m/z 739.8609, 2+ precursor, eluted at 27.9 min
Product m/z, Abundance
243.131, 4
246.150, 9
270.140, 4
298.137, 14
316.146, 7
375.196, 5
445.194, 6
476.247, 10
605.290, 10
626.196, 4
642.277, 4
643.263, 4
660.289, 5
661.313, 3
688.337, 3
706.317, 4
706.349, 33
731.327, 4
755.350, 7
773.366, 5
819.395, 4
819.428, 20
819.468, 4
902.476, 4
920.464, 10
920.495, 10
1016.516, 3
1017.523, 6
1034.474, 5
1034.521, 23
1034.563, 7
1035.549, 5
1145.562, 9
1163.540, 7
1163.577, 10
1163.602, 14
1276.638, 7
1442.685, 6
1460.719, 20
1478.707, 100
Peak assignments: 375.196 -> y3 +EAR, 476.247 -> y4 +T, 605.290 -> y5 +E, 706.349 -> y6 +T, 819.428 -> y7 +L, 920.464 -> y8 +T, 1034.521 -> y9 +N, 1163.540 -> y10 +E, 1276.638 -> y11 +L, 316.146 -> b3 +DSL, 445.194 -> b4 +E, 660.289 -> b6 +NT, 773.366 -> b7 +L, 688.337 -> y6-H2O, 902.476 -> y8-H2O, 1016.516 -> y9-H2O, 1145.562 -> y10-H2O, 298.137 -> b3-H2O, 642.277 -> b6-H2O, 643.263 -> b6-NH3, 755.350 -> b7-H2O, 731.327 -> parent-NH3++, 1478.707 -> parent
Candidates, best first: {"DSLENTLTETEAR": "99%"}
Elemental formula: C59H99N17O27
Precursor mass error: +11.9 ppm
Share of listed intensity explained: 72%
Cleavages seen: 9 of 12
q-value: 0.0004
Neutral mass: 1477.707 Da

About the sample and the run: Sample species: Mus musculus. The enzyme used for digestion was trypsin. Spectra were acquired on TripleTOF 5600.